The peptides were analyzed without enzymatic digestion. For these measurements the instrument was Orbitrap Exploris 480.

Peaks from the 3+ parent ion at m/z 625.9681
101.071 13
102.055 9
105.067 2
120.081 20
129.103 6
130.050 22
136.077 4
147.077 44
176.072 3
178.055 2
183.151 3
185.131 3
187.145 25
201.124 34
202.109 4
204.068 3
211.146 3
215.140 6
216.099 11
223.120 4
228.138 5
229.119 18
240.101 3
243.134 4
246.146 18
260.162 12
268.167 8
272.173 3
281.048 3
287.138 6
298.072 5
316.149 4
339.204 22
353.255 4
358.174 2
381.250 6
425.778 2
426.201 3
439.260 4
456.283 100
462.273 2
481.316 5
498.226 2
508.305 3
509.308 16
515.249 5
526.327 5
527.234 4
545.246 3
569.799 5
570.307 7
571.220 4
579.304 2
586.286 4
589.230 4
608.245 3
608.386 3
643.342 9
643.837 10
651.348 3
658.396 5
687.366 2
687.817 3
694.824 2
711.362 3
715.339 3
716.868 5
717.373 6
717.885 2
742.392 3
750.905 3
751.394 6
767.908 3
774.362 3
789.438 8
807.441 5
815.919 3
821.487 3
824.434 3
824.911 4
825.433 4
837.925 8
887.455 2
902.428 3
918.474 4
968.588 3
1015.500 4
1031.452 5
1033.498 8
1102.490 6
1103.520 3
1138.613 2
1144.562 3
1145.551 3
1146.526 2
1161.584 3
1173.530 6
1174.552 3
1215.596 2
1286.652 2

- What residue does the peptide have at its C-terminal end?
  That is glutamine (Q).

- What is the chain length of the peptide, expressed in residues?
  The peptide has 16 residues.

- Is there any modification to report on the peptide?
  No, none to report.

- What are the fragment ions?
  imm. Q at 101.071, imm. E at 102.055, y1-NH3 at 130.050, y1 at 147.077, a2 at 201.124, b2 at 229.119, y2-NH3 at 243.134, y2 at 260.162, int. SQA at 287.138, b3 at 316.149, int. SQAA at 358.174, b4-H2O at 426.201, b5-NH3 at 498.226, b5 at 515.249, b6 at 586.286, y5 at 658.396, b7 at 715.339, y6 at 789.438, y7 at 918.474, y8-H2O at 1015.500, y8 at 1033.498

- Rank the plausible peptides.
  DLSQAAEQDEMRLELQ 99%

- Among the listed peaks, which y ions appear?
  y1, y2, y5, y6, y7 and y8.